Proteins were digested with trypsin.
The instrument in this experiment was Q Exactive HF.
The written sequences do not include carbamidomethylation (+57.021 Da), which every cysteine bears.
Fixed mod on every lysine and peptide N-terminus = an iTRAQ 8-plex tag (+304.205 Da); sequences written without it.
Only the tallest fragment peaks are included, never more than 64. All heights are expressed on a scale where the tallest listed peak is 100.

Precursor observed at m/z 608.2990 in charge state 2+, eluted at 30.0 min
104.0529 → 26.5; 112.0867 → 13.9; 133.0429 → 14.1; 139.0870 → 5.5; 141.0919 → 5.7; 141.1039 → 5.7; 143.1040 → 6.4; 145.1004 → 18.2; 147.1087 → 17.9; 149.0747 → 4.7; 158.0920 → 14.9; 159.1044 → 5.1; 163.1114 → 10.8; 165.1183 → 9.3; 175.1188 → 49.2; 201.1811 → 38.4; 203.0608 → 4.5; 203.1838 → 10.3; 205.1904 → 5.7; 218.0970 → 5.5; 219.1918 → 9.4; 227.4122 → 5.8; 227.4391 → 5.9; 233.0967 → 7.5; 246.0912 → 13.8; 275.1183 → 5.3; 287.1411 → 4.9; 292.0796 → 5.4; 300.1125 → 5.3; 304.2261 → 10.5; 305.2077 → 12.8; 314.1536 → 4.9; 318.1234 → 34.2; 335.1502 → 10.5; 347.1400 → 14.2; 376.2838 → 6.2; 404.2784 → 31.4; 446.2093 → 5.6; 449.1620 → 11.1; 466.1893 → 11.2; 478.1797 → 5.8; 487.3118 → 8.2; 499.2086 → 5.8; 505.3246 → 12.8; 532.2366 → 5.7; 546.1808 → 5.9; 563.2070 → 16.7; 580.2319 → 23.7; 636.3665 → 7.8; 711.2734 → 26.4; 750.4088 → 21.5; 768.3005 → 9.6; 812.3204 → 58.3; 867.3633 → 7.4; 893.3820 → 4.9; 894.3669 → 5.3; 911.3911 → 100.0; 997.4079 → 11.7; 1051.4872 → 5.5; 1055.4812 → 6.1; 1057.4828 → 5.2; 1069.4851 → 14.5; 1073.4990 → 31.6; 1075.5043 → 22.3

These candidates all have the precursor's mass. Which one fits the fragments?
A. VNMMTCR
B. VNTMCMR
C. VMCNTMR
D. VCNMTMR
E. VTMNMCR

It is E, VTMNMCR. The counts of b and y ions that match are 4 for A, 5 for B, 3 for C, 3 for D and 10 for E.

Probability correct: 99%
Annotated peaks:
- y(1)+, 175.1188
- y(2)+, 335.1502
- y(3)+, 466.1893
- y(4)+, 580.2319
- y(5)+, 711.2734
- y(6)+, 812.3204
- b(1)+, 404.2784
- b(2)+, 505.3246
- b(3)+, 636.3665
- b(4)+, 750.4088
- y(1)-NH3+, 158.0920
- y(2)-NH3+, 318.1234
- y(3)-NH3+, 449.1620
- y(4)-NH3+, 563.2070
- b(2)-H2O+, 487.3118
- a(1)+, 376.2838
- internal-MN-CO, 218.0970
- internal-TM, 233.0967
- internal-MN, 246.0912
- internal-MC, 292.0796
- internal-TMN, 347.1400
- internal-TMNM, 478.1797
- imm. M, 104.0529
- imm. R-NH3, 112.0867
- imm. C(cam), 133.0429